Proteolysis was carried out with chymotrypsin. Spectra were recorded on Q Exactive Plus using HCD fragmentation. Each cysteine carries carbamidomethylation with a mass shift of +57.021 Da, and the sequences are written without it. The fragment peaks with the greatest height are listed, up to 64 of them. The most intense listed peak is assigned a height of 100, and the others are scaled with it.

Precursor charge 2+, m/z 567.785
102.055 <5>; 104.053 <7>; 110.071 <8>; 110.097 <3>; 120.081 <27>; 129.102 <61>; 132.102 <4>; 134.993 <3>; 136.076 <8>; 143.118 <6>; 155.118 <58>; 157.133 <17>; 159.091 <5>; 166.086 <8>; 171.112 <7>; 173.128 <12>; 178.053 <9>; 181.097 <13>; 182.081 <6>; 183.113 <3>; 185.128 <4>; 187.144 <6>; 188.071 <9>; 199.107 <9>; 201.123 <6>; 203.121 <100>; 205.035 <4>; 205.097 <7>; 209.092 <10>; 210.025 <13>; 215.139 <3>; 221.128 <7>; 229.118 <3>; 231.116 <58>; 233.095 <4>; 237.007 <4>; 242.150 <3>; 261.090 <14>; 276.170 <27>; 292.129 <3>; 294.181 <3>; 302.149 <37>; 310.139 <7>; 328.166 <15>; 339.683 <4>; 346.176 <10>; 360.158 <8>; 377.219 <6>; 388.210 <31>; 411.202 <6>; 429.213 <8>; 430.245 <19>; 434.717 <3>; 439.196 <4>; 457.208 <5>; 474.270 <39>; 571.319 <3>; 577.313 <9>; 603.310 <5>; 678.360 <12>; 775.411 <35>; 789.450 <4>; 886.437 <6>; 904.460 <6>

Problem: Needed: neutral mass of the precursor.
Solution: Neutral mass: 1133.555 Da; formula: (m/z − 1.00728) × 2.

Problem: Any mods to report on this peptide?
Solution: No, nothing to report.

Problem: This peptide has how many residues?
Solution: 9 residues long.

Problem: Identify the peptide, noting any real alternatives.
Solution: VMEPTFKPW
Conf.: 0.99

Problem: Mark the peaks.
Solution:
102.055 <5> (Imm-E); 104.053 <7> (Imm-M); 110.071 <8> (?); 110.097 <3> (?); 120.081 <27> (Imm-F); 129.102 <61> (?); 132.102 <4> (?); 134.993 <3> (?); 136.076 <8> (?); 143.118 <6> (?); 155.118 <58> (?); 157.133 <17> (?); 159.091 <5> (Imm-W); 166.086 <8> (?); 171.112 <7> (int(PT-CO)); 173.128 <12> (?); 178.053 <9> (?); 181.097 <13> (int(PT-H2O)); 182.081 <6> (?); 183.113 <3> (?); 185.128 <4> (?); 187.144 <6> (?); 188.071 <9> (?); 199.107 <9> (int(PT)); 201.123 <6> (?); 203.121 <100> (a2+); 205.035 <4> (?); 205.097 <7> (y1+); 209.092 <10> (?); 210.025 <13> (?); 215.139 <3> (?); 221.128 <7> (?); 229.118 <3> (?); 231.116 <58> (b2+); 233.095 <4> (int(ME-CO)); 237.007 <4> (?); 242.150 <3> (?); 261.090 <14> (int(ME)); 276.170 <27> (int(FK)); 292.129 <3> (?); 294.181 <3> (?); 302.149 <37> (y2+); 310.139 <7> (?); 328.166 <15> (int(PTF-H2O)); 339.683 <4> (y5++); 346.176 <10> (int(PTF)); 360.158 <8> (b3+); 377.219 <6> (int(TFK)); 388.210 <31> (y6++); 411.202 <6> (?); 429.213 <8> (a4+); 430.245 <19> (y3+); 434.717 <3> (?); 439.196 <4> (b4-H2O+); 457.208 <5> (b4+); 474.270 <39> (int(PTFK)); 571.319 <3> (int(PTFKP)); 577.313 <9> (y4+); 603.310 <5> (?); 678.360 <12> (y5+); 775.411 <35> (y6+); 789.450 <4> (?); 886.437 <6> (y7-H2O+); 904.460 <6> (y7+)

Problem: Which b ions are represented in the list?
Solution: b2, b3 and b4.

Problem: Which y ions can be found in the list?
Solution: y1, y2, y3, y4, y5, y6 and y7.

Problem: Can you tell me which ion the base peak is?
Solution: Ion a2+ is the peak at m/z 203.121: the first 2 residues (VM), charge 1+, minus CO.

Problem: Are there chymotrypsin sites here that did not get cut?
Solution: No cut occurred after F6, so the count is 1.